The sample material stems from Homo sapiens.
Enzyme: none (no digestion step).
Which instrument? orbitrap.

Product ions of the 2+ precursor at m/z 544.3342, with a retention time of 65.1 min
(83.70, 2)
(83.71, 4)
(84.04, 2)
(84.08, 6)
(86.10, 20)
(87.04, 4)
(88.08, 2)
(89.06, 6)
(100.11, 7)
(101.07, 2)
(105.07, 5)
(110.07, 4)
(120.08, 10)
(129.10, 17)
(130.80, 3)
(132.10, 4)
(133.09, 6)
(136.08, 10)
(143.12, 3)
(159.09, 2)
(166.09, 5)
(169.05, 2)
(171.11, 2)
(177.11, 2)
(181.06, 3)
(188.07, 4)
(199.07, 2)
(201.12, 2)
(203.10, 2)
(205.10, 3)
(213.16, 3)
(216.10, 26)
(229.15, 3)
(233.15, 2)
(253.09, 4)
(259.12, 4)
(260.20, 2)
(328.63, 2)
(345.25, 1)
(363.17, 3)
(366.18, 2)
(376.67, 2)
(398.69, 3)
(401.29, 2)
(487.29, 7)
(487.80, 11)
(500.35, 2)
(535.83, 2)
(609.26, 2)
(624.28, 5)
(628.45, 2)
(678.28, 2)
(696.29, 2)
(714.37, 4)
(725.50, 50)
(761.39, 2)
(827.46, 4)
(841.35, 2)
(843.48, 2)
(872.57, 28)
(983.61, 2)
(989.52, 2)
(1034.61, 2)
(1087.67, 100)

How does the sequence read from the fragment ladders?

Precursor record: m/z 544.3342 | charge 2+ | neutral mass 1086.654 Da.

y-ion ladder, read starting at the C-terminus, from H2O plus a proton (19.018):
y1 132.10: +113.08 = L/I
y3 401.29: +269.19 = possibly L/I + R (order not shown)
y4 500.35: +99.06 = V
y5 628.45: +128.10 = K
y6 725.50: +97.05 = P
y7 872.57: +147.07 = F
Remaining mass between the last y ion and MH+: 215.09 = possibly N + T, or Q + S (order not shown)

b ions: N-terminus first, starting mass one proton (1.007):
b2 216.10: +215.09 = possibly N + T, or Q + S (order not shown)
b3 363.17: +147.07 = F
b? 843.48: +480.31 = an open gap
Going from the last b ion to the whole peptide (MH+ minus water): 226.17 = a mass that would fit L/I + L/I

Given the precursor mass, the b ion at 843.48 and the y ion at 401.29 break bonds that are 156.10 apart: R
Given the precursor mass, the b ion at 843.48 and the y ion at 132.10 break bonds that are 113.09 apart: L/I

Putting the steps together: <gap 215.09>FPKVRLL. This is not a full sequence. L = Leu or Ile.

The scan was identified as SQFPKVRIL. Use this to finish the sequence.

Gap 215.09 -> SQ (215.091)
The peptide's calculated mass is 1086.655 Da.

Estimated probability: 0.99
Annotated peaks:
Imm-Q-NH3 84.04
Imm-K-NH3 84.08
Imm-L/I 86.10
Imm-Q 101.07
Imm-F 120.08
y1 132.10
b2-NH3 199.07
b2 216.10
b3 363.17
y3 401.29
y4 500.35
y5 628.45
y6 725.50
b7 843.48
y7 872.57
y8-NH3 983.61
parent 1087.67